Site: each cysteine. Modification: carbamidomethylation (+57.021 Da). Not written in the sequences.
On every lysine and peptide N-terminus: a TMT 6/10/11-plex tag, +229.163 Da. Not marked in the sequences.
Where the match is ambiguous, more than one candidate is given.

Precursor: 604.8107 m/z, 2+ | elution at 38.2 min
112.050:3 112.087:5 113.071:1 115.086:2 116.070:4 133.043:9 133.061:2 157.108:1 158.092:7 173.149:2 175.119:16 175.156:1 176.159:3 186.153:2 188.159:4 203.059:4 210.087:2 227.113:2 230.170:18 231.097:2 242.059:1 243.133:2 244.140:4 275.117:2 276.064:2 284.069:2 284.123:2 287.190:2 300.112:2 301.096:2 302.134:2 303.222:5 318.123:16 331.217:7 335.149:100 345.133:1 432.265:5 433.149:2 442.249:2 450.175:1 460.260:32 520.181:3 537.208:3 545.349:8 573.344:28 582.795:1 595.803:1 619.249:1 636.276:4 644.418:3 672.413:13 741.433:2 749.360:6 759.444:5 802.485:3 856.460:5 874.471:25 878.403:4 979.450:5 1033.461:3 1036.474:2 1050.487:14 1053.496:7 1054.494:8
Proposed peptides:
1. TEIVSDCR (confidence 99%)
Formula: C46[13C]4H86N13[15N]O18S
Calculated monoisotopic mass: 1207.6070 Da
Backbone bonds with an ion: 7 of 7
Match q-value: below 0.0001
What each peak is: imm. R-17 (112.09), imm. C(cam) (133.04), y1-18 (157.11), y1-17 (158.09), y1 (175.12), intact tag (230.17), EI internal (243.13), DC internal (276.06), VSD-18 internal (284.12), VSD internal (302.13), a1 (303.22), y2-17 (318.12), b1 (331.22), y2 (335.15), a2 (432.27), y3-17 (433.15), b2-18 (442.25), y3 (450.18), b2 (460.26), y4-17 (520.18), y4 (537.21), a3 (545.35), b3 (573.34), p-18^2 (595.80), y5-17 (619.25), y5 (636.28), a4 (644.42), b4 (672.41), b5-18 (741.43), y6 (749.36), b5 (759.44), b6-18 (856.46), b6 (874.47), y7 (878.40)

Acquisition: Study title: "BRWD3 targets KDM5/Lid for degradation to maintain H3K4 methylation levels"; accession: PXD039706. Sample origin: Drosophila melanogaster. The sample: material: embryos; time: 18-24 h after egg laying; extract: anti-HA immunoprecipitation; mixed conditions: BRWD3-HA IP and Oregon-R control IP, 3 replicates each. Digest: trypsin. The fragmentation method was HCD, and the measurements were made on Orbitrap Fusion.